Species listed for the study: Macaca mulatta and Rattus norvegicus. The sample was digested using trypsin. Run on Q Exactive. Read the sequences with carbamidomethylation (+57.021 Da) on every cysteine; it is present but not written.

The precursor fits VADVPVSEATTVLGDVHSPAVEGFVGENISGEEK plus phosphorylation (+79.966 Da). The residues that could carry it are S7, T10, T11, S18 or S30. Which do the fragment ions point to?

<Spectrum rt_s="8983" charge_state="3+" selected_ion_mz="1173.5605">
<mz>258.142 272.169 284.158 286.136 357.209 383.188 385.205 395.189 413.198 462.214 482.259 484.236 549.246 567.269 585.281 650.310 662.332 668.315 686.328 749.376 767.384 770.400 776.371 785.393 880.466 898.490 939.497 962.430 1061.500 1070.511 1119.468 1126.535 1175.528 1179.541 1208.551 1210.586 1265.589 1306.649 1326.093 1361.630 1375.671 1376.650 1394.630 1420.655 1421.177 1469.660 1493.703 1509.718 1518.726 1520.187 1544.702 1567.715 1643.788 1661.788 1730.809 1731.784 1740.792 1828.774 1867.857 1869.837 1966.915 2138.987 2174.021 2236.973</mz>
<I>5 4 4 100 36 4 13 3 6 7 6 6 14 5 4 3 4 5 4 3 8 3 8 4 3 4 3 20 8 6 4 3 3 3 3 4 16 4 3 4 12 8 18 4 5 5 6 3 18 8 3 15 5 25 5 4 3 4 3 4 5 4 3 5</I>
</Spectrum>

The modification is on S18: VADVPVSEATTVLGDVHS[Phospho]PAVEGFVGENISGEEK. It is S18, and not T11, that fits y22^2+ at 1175.528, y17 at 1828.774 and y21 at 2236.973. The signal assigned to y22^2+ at 1175.528, y17 at 1828.774 and y21 at 2236.973 is compatible with S18 and not with T10. The modification must be on S18, not on S7, to fit y26^2+ at 1361.630, y17 at 1828.774 and y21 at 2236.973.

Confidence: near certain
Annotation: 258.14 is a3 | 284.16 is internal-PVS | 286.14 is b3 | 357.21 is a4 | 383.19 is internal-ADVP | 385.21 is b4 | 413.20 is internal-PVSE | 462.21 is y4 | 482.26 is b5 | 484.24 is internal-PVSEA | 549.25 is y5 | 585.28 is internal-PVSEAT | 662.33 is y6 | 776.37 is y7 | 962.43 is y9 | 1061.50 is y10 | 1070.51 is b11 | 1126.54 is y22-H3PO4^2+ | 1175.53 is y22^2+ | 1208.55 is y11 | 1265.59 is y12 | 1326.09 is y25^2+ | 1361.63 is y26^2+ | 1394.63 is y13 | 1420.66 is b28-NH3^2+ | 1469.66 is y28^2+ | 1493.70 is y14 | 1518.73 is y30-H3PO4^2+ | 1520.19 is b30-H2O^2+ | 1567.72 is y30^2+ | 1643.79 is y16-H2O | 1661.79 is y16 | 1730.81 is y17-H3PO4 | 1828.77 is y17 | 1867.86 is y18-H3PO4 | 1966.92 is y19-H3PO4 | 2138.99 is y21-H3PO4 | 2236.97 is y21